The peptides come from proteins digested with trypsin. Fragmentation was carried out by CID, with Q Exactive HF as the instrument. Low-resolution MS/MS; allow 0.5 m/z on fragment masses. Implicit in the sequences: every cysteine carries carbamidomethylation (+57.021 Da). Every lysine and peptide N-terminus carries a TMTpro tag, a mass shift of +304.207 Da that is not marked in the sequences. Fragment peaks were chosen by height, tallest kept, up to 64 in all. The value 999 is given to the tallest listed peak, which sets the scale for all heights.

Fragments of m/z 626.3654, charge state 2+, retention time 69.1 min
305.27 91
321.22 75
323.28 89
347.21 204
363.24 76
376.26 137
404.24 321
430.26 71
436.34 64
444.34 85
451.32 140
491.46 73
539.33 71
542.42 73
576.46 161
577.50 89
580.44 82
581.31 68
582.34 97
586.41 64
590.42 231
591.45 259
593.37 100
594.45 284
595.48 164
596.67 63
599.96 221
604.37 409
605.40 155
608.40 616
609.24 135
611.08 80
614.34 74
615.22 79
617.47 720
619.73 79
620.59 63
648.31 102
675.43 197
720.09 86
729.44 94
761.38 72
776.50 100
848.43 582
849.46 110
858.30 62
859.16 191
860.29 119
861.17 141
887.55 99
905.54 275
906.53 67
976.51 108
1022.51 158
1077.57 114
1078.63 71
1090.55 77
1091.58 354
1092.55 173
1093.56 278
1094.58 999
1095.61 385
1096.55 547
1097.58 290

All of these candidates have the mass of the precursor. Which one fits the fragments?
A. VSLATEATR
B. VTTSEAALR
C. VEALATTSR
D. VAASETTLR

A

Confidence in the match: 99%
Ion assignments:
  347.21 y3
  376.26 a1
  404.24 b1
  491.46 b2
  576.46 a3
  586.41 b3-H2O
  604.37 b3
  605.40 b3 13C
  617.47 precursor-H2O^2
  648.31 y6
  675.43 b4
  761.38 y7
  776.50 b5
  848.43 y8
  849.46 y8 13C
  887.55 b6-H2O
  905.54 b6
  906.53 b6 13C
  976.51 b7
  1077.57 b8
  1078.63 b8 13C